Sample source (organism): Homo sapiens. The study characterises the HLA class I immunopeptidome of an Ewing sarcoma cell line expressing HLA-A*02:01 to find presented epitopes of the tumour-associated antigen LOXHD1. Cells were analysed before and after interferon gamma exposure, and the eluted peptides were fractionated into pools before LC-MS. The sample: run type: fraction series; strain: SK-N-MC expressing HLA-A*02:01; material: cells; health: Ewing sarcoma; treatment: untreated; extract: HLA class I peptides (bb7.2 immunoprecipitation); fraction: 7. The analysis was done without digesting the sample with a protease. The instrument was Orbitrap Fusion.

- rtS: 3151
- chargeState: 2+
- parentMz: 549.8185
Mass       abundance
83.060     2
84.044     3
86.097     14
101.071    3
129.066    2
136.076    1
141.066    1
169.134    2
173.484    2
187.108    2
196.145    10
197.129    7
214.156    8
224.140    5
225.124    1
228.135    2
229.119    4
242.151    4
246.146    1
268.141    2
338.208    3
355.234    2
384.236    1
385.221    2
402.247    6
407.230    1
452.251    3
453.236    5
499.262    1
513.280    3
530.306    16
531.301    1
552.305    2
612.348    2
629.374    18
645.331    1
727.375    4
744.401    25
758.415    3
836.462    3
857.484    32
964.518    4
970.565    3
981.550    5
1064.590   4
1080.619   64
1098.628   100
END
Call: QLLDVQRQV (very high)
Molecular formula: C47H83N15O15 | Error: +2.9 ppm | Matched intensity: 74% | Protein: Centrosomal protein of 164 kDa (CEP164, Q9UPV0) | Residues: 958-966 | Protein's organism: Homo sapiens | Residues the ladder does not order: none
Assignments: precursor (1098.628) | y7 (857.484) | y6 (744.401) | y5 (629.374) | y4 (530.306) | immonium L/I (86.097) | a2 (214.156) | y3 (402.247) | b4-NH3 (453.236) | b8 (981.550) | b2-H2O (224.140) | b2 (242.151) | b8-NH3 (964.518) | y2-NH3 (229.119) | y6-NH3 (727.375) | immonium Q-NH3 (84.044) | b7-NH3 (836.462) | y4-NH3 (513.280) | a1 (101.071) | y8 (970.565) | b4-H2O (452.251) | b3-NH3 (338.208) | y3-NH3 (385.221) | b5-NH3 (552.305) | b3 (355.234) | y5-NH3 (612.348) | y2-H2O (228.135) | b2-NH3 (225.124) | y3-H2O (384.236) | y2 (246.146) | internal DVQR (499.262)